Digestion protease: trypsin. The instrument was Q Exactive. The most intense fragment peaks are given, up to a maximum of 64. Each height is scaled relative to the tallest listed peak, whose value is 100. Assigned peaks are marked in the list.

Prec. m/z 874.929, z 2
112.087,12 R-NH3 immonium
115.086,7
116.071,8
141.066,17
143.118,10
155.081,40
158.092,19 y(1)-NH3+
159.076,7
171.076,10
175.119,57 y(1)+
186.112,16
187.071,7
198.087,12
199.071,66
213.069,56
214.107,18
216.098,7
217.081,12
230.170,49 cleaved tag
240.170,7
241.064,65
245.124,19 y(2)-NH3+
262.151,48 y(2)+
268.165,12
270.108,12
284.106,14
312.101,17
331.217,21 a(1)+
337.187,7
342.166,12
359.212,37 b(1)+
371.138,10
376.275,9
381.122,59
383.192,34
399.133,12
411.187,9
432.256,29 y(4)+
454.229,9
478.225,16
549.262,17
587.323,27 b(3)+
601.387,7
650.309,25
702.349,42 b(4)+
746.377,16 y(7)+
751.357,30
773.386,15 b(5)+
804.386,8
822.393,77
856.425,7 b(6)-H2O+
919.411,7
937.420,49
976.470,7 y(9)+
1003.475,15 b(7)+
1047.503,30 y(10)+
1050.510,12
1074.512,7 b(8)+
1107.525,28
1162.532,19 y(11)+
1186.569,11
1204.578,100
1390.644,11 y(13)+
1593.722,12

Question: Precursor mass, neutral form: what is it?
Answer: It is 1747.843 Da, since (m/z − 1.00728) × 2 gives that value.

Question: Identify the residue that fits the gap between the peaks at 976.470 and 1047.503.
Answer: A gap of 71.033 fits alanine (A), residue mass 71.037.

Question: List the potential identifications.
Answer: [TMT6plex]-ELDDATEANEGLSR (confidence 99%)

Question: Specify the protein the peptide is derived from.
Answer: Myosin-10 (MYH10, P35580), residues 1906 to 1919.